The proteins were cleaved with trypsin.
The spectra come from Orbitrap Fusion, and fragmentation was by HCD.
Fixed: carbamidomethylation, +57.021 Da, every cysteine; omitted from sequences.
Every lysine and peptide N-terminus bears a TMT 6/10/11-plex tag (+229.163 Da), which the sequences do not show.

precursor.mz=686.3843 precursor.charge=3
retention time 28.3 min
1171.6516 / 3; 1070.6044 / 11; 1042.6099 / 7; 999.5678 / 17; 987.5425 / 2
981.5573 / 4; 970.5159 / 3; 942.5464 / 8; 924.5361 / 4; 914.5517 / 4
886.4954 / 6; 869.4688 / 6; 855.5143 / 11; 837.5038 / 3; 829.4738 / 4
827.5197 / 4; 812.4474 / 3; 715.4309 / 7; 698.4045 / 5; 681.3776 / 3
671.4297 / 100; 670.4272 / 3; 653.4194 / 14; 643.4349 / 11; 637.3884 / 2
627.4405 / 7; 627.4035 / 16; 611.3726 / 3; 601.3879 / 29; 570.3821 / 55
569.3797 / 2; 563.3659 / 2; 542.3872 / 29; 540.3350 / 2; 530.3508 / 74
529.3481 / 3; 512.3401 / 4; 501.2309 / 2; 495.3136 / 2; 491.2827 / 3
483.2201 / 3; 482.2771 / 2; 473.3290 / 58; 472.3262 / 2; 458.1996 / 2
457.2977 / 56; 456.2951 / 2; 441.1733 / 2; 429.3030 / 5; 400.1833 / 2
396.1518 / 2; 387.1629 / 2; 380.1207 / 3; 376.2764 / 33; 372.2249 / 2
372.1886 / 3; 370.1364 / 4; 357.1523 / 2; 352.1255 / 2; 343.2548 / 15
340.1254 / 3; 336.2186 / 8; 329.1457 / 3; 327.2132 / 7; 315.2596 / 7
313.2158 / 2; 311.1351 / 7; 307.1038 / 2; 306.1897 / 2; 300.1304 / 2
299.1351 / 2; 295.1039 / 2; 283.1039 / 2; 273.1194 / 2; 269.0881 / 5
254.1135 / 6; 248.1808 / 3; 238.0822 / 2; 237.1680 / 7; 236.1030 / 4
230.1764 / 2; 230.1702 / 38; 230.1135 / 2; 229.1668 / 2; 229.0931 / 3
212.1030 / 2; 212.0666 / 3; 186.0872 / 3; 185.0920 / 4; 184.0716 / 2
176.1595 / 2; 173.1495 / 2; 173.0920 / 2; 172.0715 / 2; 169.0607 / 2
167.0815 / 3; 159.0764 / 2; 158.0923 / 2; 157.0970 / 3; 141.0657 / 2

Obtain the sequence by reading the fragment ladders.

Charge 3+ and m/z 686.3843 put the neutral mass of the precursor at 2056.131 Da.

y-ion ladder, read starting at the C-terminus, from H2O plus a proton (19.018):
y1 376.2764: +357.2586 = K(+229.16)
y2 473.3290: +97.0526 = P
y3 530.3508: +57.0218 = G
y4 601.3879: +71.0371 = A
y5 715.4309: +114.0430 = N
y6 829.4738: +114.0429 = N
y7 886.4954: +57.0216 = G
y8 987.5425: +101.0471 = T
Mass difference, last y ion to MH+: 1069.60 = residues left unassigned

b series, reading in from the N-terminus, initial value a proton (1.007):
b1 343.2548: +342.2475 = L/I with the terminal +229.16
b2 457.2977: +114.0429 = N
b3 570.3821: +113.0844 = L/I
b4 671.4297: +101.0476 = T
b6 855.5143: +184.0846 = maybe P + S; order not shown
b7 942.5464: +87.0321 = S
b8 999.5678: +57.0214 = G
b9 1070.6044: +71.0366 = A
b10 1171.6516: +101.0472 = T

Result: LNLT[184.0846 Da]SGATGNNAGPK, incomplete where a mass is shown. Read L as L or I.

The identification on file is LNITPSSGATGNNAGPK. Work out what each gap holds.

184.0846 = PS (calculated 184.085)
Calculated mass 2056.132 Da; observed 2056.131 Da.

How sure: confident, 99%
Peak assignments:
int(TG-H2O): 141.0657
int(PS-CO): 157.0970
int(NA-CO): 158.0923
int(TG): 159.0764
int(PS-H2O): 167.0815
int(GN): 172.0715
int(AT): 173.0920
int(PS): 185.0920
int(NA): 186.0872
int(GAT-H2O): 212.1030
int(NN): 229.0931
int(GAT): 230.1135
whole tag: 230.1702
y2²⁺: 237.1680
int(TGN): 273.1194
int(NNA): 300.1304
a1: 315.2596
int(PSSG): 329.1457
b1: 343.2548
int(GNNA): 357.1523
y1: 376.2764
int(TGNN): 387.1629
int(PSSGA): 400.1833
a2: 429.3030
b2: 457.2977
y2: 473.3290
int(PSSGAT): 501.2309
y3-H2O: 512.3401
y3: 530.3508
a3: 542.3872
b3: 570.3821
y4: 601.3879
a4: 643.4349
b4-H2O: 653.4194
b4: 671.4297
y5-NH3: 698.4045
y5: 715.4309
y6-NH3: 812.4474
a6: 827.5197
y6: 829.4738
b6-H2O: 837.5038
b6: 855.5143
y7-NH3: 869.4688
y7: 886.4954
a7: 914.5517
b7-H2O: 924.5361
b7: 942.5464
y8-NH3: 970.5159
b8-H2O: 981.5573
y8: 987.5425
b8: 999.5678
a9: 1042.6099
b9: 1070.6044
b10: 1171.6516